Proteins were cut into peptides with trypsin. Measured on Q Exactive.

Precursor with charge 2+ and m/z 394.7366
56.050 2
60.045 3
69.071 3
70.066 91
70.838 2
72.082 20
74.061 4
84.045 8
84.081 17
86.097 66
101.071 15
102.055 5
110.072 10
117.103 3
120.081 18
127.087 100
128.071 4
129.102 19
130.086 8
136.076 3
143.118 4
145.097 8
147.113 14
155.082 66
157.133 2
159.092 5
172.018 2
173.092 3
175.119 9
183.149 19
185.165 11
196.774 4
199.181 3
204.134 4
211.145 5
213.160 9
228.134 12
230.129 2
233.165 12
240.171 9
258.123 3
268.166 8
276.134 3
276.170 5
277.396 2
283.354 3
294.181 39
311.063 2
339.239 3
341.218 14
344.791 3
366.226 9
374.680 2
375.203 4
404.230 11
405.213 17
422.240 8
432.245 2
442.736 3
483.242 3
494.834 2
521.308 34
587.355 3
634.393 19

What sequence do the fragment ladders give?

The 2+ precursor ion, m/z 394.7366, has neutral mass 787.459 Da.

The y ladder begins at 19.018 (water plus a proton) and is read from the C-terminus:
y1 147.113: +128.095 = K
y2 294.181: +147.068 = F
y3 422.240: +128.059 = Q
y4 521.308: +99.068 = V
y5 634.393: +113.085 = L/I
Subtract the last y ion from the whole peptide (MH+): 154.07 = a gap that may be G + P (this step gives no order)

b series read N-terminus first; origin at a proton (1.007):
b2 155.082: +154.075 = a gap that may be G + P (this step gives no order)
b3 268.166: +113.084 = L/I

What the steps support is [154.075 Da]LVQFK; they leave the rest open. L stands for leucine or isoleucine, which have the same mass.

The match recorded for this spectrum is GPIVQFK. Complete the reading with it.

154.075 Da is GP, whose residues add up to 154.074.
Its calculated mass is 787.459 Da, and the precursor gives 787.459.

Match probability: 99%
Labelled peaks: 70.066: imm. P; 72.082: imm. V; 84.045: imm. Q-NH3; 84.081: imm. K-NH3; 86.097: imm. L/I; 101.071: imm. Q; 120.081: imm. F; 127.087: a(2); 129.102: y(1)-H2O; 130.086: y(1)-NH3; 147.113: y(1); 155.082: b(2); 183.149: internal PI-CO; 185.165: internal IV-CO; 211.145: internal PI; 213.160: internal IV; 228.134: internal VQ; 240.171: a(3); 268.166: b(3); 276.134: internal QF; 276.170: y(2)-H2O; 294.181: y(2); 341.218: internal IVQ; 366.226: y(6)^2; 375.203: internal VQF; 404.230: y(3)-H2O; 405.213: y(3)-NH3; 422.240: y(3); 521.308: y(4); 634.393: y(5)